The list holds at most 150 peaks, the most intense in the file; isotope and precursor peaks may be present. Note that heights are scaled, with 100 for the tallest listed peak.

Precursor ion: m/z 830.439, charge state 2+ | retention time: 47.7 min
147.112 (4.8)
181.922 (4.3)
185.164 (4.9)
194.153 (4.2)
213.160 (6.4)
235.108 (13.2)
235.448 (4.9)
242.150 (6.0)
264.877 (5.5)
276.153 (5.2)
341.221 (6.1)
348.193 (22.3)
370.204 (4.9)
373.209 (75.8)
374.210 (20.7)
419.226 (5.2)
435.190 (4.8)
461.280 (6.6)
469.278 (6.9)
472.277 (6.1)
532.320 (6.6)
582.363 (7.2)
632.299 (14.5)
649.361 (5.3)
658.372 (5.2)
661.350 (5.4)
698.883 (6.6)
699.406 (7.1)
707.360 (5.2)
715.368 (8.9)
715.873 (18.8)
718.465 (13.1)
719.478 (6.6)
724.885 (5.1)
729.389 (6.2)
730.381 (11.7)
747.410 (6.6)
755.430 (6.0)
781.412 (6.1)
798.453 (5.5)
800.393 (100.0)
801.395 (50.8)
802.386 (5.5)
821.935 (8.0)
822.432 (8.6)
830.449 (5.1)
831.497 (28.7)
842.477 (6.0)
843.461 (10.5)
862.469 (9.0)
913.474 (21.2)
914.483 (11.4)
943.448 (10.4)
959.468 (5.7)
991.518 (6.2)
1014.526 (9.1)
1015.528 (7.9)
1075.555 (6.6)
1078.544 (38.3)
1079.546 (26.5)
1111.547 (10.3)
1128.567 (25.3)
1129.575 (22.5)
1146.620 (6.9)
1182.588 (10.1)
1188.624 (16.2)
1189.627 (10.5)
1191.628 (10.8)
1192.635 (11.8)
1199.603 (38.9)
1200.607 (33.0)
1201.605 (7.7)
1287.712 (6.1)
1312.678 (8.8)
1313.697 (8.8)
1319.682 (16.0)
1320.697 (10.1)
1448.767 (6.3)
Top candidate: YALIANTLPAPTGSDR (firm)
Modified residues: none
Cleavages seen: 8 of 15
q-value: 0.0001
From protein: Prephenate dehydratase (pheA2, A0A0D8FSG1)
Taxon: Ferrimicrobium acidiphilum
Observed mass: 1658.863 Da
Stretches of unproven order: Y1-A2, P9-A10, P11-R16
Interpreted peaks: 235.108 b2 | 348.193 b3 | 461.280 b4 | 532.320 b5 | 632.299 y6 | 729.389 b7-H2O | 730.381 b7-NH3 | 747.410 b7 | 800.393 y8 | 801.395 y8+i | 821.935 parent-NH3(2+) | 822.432 parent-NH3(2+)+i | 842.477 b8-H2O | 843.461 b8-NH3 | 913.474 y9 | 914.483 y9+i | 1014.526 y10 | 1015.528 y10+i | 1111.547 y11-NH3 | 1128.567 y11 | 1129.575 y11+i | 1182.588 y12-NH3 | 1199.603 y12 | 1200.607 y12+i | 1201.605 y12+2i | 1312.678 y13
Probable co-eluting peptide: VLQQLSEYNLVPEK (2+, m/z 830.45): 147.112 y1 | 213.160 b2 | 341.221 b3 | 373.209 y3 | 469.278 b4 | 472.277 y4 | 582.363 b5 | 699.406 y6 | 862.469 y7 | 991.518 y8 | 1078.544 y9 | 1188.624 b10 | 1191.628 y10 | 1319.682 y11

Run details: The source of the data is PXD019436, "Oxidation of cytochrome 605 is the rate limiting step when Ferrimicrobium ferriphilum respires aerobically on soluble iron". The sample was prepared from Ferrimicrobium acidiphilum DSM 19497. The digesting enzyme was trypsin. Instrument = Orbitrap Fusion; fragmentation = HCD.